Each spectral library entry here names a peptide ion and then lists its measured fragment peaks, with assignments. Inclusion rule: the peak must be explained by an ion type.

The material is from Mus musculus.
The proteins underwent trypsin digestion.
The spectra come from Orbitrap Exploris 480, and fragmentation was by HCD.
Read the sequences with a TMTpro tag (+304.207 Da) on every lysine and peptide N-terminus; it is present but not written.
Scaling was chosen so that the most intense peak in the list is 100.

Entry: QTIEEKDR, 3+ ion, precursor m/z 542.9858
175.12  100 [y1]
305.22  18 [cleaved tag]
361.73  13 [y3++]
405.28  12 [a1]
433.28  25 [b1]
534.32  24 [b2]
776.45  12 [b4]
1194.67  16 [y7]
Match probability: 0.99